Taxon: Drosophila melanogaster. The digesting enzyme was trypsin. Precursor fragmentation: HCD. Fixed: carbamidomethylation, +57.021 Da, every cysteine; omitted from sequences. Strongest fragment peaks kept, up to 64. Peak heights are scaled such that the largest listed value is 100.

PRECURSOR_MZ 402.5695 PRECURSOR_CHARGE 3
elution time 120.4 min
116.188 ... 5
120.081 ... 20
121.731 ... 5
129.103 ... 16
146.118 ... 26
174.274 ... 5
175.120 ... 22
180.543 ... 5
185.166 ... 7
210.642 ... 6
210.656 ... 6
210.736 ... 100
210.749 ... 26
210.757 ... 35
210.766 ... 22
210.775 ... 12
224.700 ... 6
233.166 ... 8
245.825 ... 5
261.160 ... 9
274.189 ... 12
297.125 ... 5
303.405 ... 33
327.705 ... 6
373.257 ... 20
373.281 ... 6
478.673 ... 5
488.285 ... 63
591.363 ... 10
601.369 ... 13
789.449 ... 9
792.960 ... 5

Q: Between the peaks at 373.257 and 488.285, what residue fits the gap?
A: The gap amounts to 115.028; the matching residue is aspartate (D) at residue mass 115.027.

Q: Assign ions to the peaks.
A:
- y1, 175.120
- y2, 274.189
- y3, 373.257
- y4, 488.285
- y5, 601.369
- y7, 789.449
- b2, 261.160
- a2, 233.166
- F immonium, 120.081

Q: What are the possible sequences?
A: LFGVSTLDVVR [99%]

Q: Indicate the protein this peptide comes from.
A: Malate dehydrogenase, mitochondrial (Mdh2, Q9VEB1), residues 166 to 176.

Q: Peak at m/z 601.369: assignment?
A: m/z 601.369: y5, the last 5 residues (LDVVR), charge 1+.